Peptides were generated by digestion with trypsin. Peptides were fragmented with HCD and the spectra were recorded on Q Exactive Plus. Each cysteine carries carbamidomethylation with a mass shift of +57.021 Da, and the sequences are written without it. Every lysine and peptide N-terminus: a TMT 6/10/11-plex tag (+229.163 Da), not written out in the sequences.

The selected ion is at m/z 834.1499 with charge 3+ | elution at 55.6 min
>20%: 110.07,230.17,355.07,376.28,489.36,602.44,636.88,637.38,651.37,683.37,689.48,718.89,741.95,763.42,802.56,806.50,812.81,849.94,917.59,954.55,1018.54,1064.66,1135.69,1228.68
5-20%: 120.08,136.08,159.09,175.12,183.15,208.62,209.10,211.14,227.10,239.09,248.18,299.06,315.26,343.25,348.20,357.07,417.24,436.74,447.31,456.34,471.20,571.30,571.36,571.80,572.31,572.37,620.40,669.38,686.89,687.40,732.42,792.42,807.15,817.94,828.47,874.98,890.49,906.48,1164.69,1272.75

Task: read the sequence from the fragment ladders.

In neutral form, the 3+ precursor at m/z 834.1499 has a mass of 2499.428 Da.

Take water plus a proton (19.018) as the start and read the y series from the C-terminus:
y1 376.28: +357.26 = K(+229.16)
y2 489.36: +113.08 = L/I
y3 602.44: +113.08 = L/I
y4 689.48: +87.04 = S
y5 802.56: +113.08 = L/I
y6 917.59: +115.03 = D
y7 1064.66: +147.07 = F
y8 1135.69: +71.03 = A
y9 1272.75: +137.06 = H
Between the last y ion and the whole peptide (MH+): 1227.69 = a gap that this step does not resolve

The b ladder begins at 1.007 (a proton) and is read from the N-terminus:
b1 343.25: +342.24 = L/I with the terminal +229.16
b2 456.34: +113.09 = L/I
b4 732.42: +276.08 = maybe E + M(+15.99); order not shown
b6 890.49: +158.07 = maybe A + S, or G + T; order not shown
b7 1018.54: +128.05 = Q
b9 1228.68: +210.14 = maybe L/I + P; order not shown

These singly charged ions give only part of the sequence: LL(276.08 Da)(158.07 Da)Q(210.14 Da)HAFDLSLLK. L = Leu or Ile.

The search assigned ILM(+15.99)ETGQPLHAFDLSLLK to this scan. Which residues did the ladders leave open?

The gap of 276.08 is M(+15.99)E, calculated 276.078.
The gap of 158.07 is TG, calculated 158.069.
The gap of 210.14 is PL, calculated 210.137.
Peptide mass: 2499.418 Da (calculated).

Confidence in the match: 0.99
Assigned peaks:
376.28 y1 +K
489.36 y2 +L
602.44 y3 +L
689.48 y4 +S
802.56 y5 +L
917.59 y6 +D
1064.66 y7 +F
1135.69 y8 +A
1272.75 y9 +H
636.88 y9(2+)
741.95 y11(2+) +PL
343.25 b1 +I
456.34 b2 +L
732.42 b4 +M(+15.99)E
890.49 b6 +TG
1018.54 b7 +Q
1228.68 b9 +PL
683.37 b10(2+) +H
718.89 b11(2+) +A
792.42 b12(2+) +F
849.94 b13(2+) +D
906.48 b14(2+) +L
954.55 b7-64
1164.69 b9-64
315.26 a1
812.81 parent-64(3+)
828.47 parent-17(3+)
183.15 internal-PL-28
209.10 internal-HA
211.14 internal-PL
348.20 internal-PLH
471.20 internal-HAFD
110.07 H immonium
120.08 F immonium
230.17 cleaved tag
637.38 y9(2+) isotope